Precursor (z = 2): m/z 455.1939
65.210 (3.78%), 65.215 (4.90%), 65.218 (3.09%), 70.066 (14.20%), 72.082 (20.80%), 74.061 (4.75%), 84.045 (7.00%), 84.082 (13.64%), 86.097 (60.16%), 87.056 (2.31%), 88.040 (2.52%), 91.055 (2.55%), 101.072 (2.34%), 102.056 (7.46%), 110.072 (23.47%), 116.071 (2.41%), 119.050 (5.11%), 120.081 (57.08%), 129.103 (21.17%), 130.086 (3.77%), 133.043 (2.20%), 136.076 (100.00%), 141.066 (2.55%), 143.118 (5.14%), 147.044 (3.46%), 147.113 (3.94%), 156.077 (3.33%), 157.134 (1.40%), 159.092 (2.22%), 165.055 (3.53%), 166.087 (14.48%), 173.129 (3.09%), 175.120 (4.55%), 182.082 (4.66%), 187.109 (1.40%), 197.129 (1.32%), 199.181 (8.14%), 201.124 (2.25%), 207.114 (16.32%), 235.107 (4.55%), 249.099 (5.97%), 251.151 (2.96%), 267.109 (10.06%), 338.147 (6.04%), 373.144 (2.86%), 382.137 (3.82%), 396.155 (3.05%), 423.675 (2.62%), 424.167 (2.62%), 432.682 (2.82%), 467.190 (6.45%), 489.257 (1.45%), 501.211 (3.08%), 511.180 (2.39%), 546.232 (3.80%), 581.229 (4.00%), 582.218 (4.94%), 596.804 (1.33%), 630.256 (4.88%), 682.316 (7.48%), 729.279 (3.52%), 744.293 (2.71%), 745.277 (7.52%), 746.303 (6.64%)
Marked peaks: imm E-H2O (84.05), imm N (87.06), imm E (102.06), imm H (110.07), imm F (120.08), imm Y (136.08), y1 (166.09), a2 (207.11), b2 (235.11), internal-EH-H2O (249.10), internal-EH (267.11), internal-AEH (338.15), internal-EHE (396.16), internal-AEHE (467.19), b4 (501.21), y4 (546.23), b5 (630.26), y6-NH3 (729.28), b6 (744.29), y6 (746.30)
Best candidate: YAEHENF
Estimated probability: 0.70
Other contenders: other (confidence 0.30)
Observed mass: 908.373 Da

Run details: The sample was prepared from Nematostella vectensis. Recorded for this sample: material: whole polyps (3 females pooled); strain: North Carolina population; treatment: control (20 °C, normal conditions). Digested with trypsin. The measurements used Q Exactive as the mass spectrometer and HCD for fragmentation.